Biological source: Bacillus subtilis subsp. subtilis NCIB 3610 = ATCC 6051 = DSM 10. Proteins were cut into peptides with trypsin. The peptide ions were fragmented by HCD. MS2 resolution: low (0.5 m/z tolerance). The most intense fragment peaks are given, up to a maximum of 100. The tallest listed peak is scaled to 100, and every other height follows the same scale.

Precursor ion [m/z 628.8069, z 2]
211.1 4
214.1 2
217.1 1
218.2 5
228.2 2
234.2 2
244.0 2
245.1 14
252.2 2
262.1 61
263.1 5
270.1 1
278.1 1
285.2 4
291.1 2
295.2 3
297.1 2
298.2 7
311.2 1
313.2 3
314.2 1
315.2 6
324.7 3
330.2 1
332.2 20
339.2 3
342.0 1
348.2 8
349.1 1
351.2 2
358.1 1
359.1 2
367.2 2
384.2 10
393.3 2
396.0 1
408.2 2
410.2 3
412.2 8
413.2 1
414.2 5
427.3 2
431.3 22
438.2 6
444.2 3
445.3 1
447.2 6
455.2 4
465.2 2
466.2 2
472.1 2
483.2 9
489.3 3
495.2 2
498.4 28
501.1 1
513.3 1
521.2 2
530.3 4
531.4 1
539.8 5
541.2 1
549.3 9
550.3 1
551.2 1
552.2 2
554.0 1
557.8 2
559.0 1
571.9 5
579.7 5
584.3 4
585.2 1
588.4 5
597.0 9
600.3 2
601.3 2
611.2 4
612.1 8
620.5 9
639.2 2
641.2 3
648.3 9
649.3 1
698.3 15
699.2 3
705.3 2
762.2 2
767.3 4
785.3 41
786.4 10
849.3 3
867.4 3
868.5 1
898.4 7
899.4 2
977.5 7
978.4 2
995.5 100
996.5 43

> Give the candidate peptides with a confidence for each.
NM(ox)PISGGHVGGSK [99%]

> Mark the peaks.
y3 (291.1), y4 (348.2), y5 (447.2), y6 (584.3), y7 (641.2), y8 (698.3), y9 (785.3), y10 (898.4), y11 (995.5), y11^2+ (498.4), b2 (262.1), y9-H2O (767.3), y9-H2O^2+ (384.2), y11-H2O (977.5), b2-NH3 (245.1), a4 (444.2), prec-NH3^2+ (620.5), y6 M+1 (585.2), y8 M+1 (699.2), y9 M+1 (786.4), y10 M+1 (899.4), y11 M+1 (996.5)

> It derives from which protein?
Aerobic glycerol-3-phosphate dehydrogenase (glpD, P18158), residues 410 to 422.

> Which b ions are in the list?
b2.